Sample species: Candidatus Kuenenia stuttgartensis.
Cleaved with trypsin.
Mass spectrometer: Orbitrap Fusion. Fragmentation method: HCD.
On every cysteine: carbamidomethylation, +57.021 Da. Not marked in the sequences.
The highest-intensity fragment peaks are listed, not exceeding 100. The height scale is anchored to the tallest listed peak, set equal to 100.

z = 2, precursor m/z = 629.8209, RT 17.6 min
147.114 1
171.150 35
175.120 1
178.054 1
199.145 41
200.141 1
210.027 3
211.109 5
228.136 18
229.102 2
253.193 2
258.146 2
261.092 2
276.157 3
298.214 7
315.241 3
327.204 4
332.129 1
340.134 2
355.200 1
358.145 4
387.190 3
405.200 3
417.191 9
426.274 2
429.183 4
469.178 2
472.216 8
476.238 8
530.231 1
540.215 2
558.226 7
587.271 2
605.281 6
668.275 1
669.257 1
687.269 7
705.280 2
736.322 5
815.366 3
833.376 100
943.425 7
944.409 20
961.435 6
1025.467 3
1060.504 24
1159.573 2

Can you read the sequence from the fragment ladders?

The precursor appears at m/z 629.8209 with charge 2+; its neutral mass is 1257.627 Da.

y series, C-terminal end first, starting from the mass of water plus a proton (19.018):
y1 147.114: +128.096 = K
y2 276.157: +129.043 = E
y3 405.200: +129.043 = E
y4 476.238: +71.038 = A
y5 605.281: +129.043 = E
y6 736.322: +131.041 = M
y7 833.376: +97.054 = P
y8 961.435: +128.059 = Q
y9 1060.504: +99.069 = V
y10 1159.573: +99.069 = V
From the end of the y ladder to the whole peptide (MH+): 99.06 = V

b ladder from the N-terminus, baseline proton = 1.007:
b2 199.145: +198.138 = tentatively V + V
b3 298.214: +99.069 = V
b4 426.274: +128.060 = Q

The peptide VVVQPMEAEEK is the match, with a theoretical mass of 1257.627 Da.

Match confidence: secure, 99%
Explained peaks: y7 = 833.376; b2 = 199.145; a2 = 171.150; y9 = 1060.504; y8-NH3 = 944.409; int. VQ = 228.136; y7++ = 417.191; y4 = 476.238; y8-H2O++ = 472.216; b3 = 298.214; int. PMEAE = 558.226; y8-H2O = 943.425; int. PMEAEE = 687.269; y8 = 961.435; y5 = 605.281; y6 = 736.322; int. PME = 358.145; int. VVQ = 327.204; int. PMEA = 429.183; y7-H2O = 815.366; y2 = 276.157; y3-H2O = 387.190; y3 = 405.200; int. PME-H2O = 340.134; y2-H2O = 258.146; int. ME = 261.092; y10 = 1159.573; b4 = 426.274; int. PM = 229.102; y5-H2O = 587.271; int. MEA = 332.129; int. VQ-CO = 200.141; y1 = 147.114